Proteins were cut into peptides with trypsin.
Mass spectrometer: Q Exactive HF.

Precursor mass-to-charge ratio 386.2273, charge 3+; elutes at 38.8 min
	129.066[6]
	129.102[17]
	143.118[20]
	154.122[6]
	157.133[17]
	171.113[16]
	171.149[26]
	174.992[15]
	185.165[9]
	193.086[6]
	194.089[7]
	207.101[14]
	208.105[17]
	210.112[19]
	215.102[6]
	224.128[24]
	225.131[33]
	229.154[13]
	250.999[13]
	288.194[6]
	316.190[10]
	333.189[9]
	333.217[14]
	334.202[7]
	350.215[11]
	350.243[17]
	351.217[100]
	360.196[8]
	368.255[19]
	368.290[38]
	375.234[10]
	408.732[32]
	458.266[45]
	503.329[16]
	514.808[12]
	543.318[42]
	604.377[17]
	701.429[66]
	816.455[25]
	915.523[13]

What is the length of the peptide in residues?
Residue count: 11.

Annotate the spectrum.
* 129.066 = b(2)
* 143.118 = int(GI-28)
* 171.113 = int(GI)
* 215.102 = int(VD)
* 351.217 = y(6)^2+
* 375.234 = y(3)
* 408.732 = y(7)^2+
* 458.266 = y(8)^2+
* 503.329 = y(4)
* 514.808 = y(9)^2+
* 543.318 = y(10)^2+
* 604.377 = y(5)
* 701.429 = y(6)
* 816.455 = y(7)
* 915.523 = y(8)

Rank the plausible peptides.
AGIVDPTKVTR
Certainty: secure, 99%

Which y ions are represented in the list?
y3, y4, y5, y6, y7, y8, y9 and y10.

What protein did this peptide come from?
Chaperonin GroEL (groEL, Q88YM5, Lactiplantibacillus plantarum), residues 488 to 498 (not unique: other genes encoding it, 1).